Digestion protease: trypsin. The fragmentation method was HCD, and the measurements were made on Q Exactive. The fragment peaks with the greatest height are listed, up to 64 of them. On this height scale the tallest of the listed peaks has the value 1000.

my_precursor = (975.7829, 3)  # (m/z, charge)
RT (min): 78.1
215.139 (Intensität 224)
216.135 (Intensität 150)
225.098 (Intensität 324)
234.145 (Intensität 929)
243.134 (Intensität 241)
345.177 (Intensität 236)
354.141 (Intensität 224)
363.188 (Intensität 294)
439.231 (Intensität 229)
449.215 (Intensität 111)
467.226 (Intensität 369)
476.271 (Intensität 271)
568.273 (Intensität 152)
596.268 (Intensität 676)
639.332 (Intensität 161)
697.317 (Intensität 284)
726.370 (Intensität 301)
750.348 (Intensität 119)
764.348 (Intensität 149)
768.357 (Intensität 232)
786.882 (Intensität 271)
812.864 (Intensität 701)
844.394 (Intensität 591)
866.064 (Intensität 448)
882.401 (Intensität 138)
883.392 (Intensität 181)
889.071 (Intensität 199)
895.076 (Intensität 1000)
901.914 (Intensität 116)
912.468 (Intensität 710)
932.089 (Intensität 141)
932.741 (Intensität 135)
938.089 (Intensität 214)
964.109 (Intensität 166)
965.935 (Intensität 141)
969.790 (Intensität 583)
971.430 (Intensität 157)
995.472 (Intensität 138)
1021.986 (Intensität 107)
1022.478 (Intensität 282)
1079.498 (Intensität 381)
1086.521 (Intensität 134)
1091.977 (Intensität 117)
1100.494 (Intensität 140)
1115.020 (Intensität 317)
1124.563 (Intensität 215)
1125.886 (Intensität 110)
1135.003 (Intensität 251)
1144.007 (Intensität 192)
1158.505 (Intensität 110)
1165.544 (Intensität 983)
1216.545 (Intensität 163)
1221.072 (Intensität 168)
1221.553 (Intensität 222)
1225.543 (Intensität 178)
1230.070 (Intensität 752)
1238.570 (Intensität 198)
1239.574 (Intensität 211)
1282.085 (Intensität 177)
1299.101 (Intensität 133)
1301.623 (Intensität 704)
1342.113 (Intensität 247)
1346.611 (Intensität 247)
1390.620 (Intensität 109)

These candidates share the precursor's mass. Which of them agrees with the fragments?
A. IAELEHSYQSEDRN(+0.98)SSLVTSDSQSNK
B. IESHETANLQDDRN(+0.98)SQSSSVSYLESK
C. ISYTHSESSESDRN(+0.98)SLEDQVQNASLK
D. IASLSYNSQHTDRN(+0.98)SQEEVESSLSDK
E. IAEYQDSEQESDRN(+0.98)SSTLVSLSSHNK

B, peptide IESHETANLQDDRN(+0.98)SQSSSVSYLESK.

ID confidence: highly likely
Peak identities:
m/z 215.14: a2
m/z 216.14: y2-H2O
m/z 225.10: internal SH
m/z 234.15: y2
m/z 243.13: b2
m/z 345.18: y3-H2O
m/z 354.14: internal ESH
m/z 363.19: y3
m/z 439.23: a4
m/z 449.22: b4-H2O
m/z 467.23: b4
m/z 476.27: y4
m/z 568.27: a5
m/z 596.27: b5
m/z 639.33: y5
m/z 697.32: b6
m/z 726.37: y6
m/z 750.35: b7-H2O
m/z 768.36: b7
m/z 786.88: y14++
m/z 812.86: b14++
m/z 844.39: y15++
m/z 866.06: y23+++
m/z 882.40: b8
m/z 895.08: y24+++
m/z 901.91: y16++
m/z 912.47: y8
m/z 938.09: y25+++
m/z 965.94: y17++
m/z 969.79: parent-H2O+++
m/z 995.47: b9
m/z 1022.48: y18++
m/z 1079.50: y19++
m/z 1086.52: y10
m/z 1091.98: b20-NH3++
m/z 1100.49: b20++
m/z 1115.02: y20++
m/z 1135.00: b21-H2O++
m/z 1144.01: b21++
m/z 1165.54: y21++
m/z 1216.55: b22-H2O++
m/z 1221.07: y22-H2O++
m/z 1221.55: b11-NH3
m/z 1225.54: b22++
m/z 1230.07: y22++
m/z 1238.57: b11
m/z 1239.57: b11 isotope
m/z 1282.09: b23++
m/z 1301.62: y12
m/z 1342.11: y24++
m/z 1346.61: b24++